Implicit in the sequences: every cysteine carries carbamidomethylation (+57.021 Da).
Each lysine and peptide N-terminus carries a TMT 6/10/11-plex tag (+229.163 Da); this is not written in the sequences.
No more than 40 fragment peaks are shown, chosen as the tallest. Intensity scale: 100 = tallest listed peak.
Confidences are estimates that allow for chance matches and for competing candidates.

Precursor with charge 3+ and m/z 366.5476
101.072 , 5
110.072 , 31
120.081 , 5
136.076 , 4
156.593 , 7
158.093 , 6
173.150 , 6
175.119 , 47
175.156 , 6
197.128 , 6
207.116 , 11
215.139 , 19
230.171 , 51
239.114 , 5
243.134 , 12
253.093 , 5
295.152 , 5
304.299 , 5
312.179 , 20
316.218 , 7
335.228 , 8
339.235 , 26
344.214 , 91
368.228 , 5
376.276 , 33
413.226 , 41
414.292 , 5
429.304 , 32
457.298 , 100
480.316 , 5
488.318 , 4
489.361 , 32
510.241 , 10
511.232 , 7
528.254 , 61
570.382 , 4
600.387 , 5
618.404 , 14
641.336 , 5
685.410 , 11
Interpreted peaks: 175.119 -> y1, 312.179 -> y2, 156.593 -> y2++, 413.226 -> y3, 207.116 -> y3++, 528.254 -> y4, 641.336 -> y5, 344.214 -> b1, 457.298 -> b2, 570.382 -> b3, 685.410 -> b4, 158.093 -> y1-NH3, 295.152 -> y2-NH3, 510.241 -> y4-H2O, 511.232 -> y4-NH3, 316.218 -> a1, 429.304 -> a2, 239.114 -> TH internal, 110.072 -> immonium H, 230.171 -> cleaved tag
What it could be: {"NLLDTHR": "very strong"}
Monoisotopic mass: 1096.6192 Da
Explained intensity: 72%
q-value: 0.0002
Order not shown by the fragments: none

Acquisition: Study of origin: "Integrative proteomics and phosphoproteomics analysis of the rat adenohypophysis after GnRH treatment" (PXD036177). The biological source of the sample is Rattus norvegicus. Conditions of this sample: material: adenohypophysis; multiplexed conditions: negative control and GnRH (gonadorelin) treated. The protein sample was treated with trypsin for digestion. The measurements used Q Exactive HF as the mass spectrometer and HCD for fragmentation.